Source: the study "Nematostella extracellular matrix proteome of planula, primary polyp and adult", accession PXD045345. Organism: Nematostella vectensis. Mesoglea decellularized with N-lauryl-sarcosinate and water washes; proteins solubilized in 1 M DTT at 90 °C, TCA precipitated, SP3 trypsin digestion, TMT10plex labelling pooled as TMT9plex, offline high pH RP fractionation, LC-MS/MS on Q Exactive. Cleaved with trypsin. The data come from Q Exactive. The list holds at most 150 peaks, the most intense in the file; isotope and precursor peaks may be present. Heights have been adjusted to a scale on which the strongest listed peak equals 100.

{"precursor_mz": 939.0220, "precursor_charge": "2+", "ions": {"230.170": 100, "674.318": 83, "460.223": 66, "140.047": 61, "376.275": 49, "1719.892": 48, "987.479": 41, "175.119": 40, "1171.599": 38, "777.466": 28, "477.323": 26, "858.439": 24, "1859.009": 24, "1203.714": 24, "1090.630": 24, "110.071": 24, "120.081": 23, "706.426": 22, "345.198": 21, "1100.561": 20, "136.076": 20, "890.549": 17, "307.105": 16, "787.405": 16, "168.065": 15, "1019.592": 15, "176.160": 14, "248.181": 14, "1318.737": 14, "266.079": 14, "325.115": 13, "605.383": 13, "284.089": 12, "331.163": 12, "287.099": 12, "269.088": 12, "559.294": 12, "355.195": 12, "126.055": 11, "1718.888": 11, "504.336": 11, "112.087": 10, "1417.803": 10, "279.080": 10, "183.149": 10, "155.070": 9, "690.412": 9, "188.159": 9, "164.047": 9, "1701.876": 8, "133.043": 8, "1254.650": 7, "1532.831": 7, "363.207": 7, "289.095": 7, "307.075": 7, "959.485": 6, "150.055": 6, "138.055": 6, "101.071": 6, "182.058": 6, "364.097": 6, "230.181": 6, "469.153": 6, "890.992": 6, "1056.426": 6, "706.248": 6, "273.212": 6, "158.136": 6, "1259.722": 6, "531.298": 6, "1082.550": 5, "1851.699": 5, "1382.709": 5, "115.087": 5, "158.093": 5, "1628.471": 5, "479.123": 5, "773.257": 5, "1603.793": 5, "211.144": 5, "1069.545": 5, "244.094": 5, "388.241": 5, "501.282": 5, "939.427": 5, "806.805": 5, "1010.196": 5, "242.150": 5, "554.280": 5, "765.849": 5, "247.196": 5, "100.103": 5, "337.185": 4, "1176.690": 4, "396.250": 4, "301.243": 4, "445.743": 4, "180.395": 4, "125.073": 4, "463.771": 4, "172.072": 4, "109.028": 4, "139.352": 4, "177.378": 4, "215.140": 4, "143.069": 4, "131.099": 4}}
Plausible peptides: {"[+229.1629]-DDVDLAELATQTK[+229.1629]": "99%"}
PTMs: a TMT 6/10/11-plex tag on the N-terminus and a TMT 6/10/11-plex tag on K13
Formula: C75[13C]8H139N17[15N]2O29
Matched intensity: 49%
Bonds covered: 12 of 12
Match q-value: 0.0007
Organism: Nematostella vectensis
Precursor neutral mass: 1876.029 Da
Fragment assignments:
- 101.071: immonium Q
- 230.170: cleaved tag
- 331.163: int(TQT)
- 345.198: b1
- 376.275: y1
- 460.223: b2
- 477.323: y2
- 531.298: a3
- 559.294: b3
- 605.383: y3
- 674.318: b4
- 706.426: y4
- 777.466: y5
- 787.405: b5
- 858.439: b6
- 890.549: y6
- 959.485: a7
- 987.479: b7
- 1019.592: y7
- 1082.550: b8-H2O
- 1090.630: y8
- 1100.561: b8
- 1171.599: b9
- 1203.714: y9
- 1254.650: b10-H2O
- 1318.737: y10
- 1382.709: b11-H2O
- 1417.803: y11
- 1532.831: y12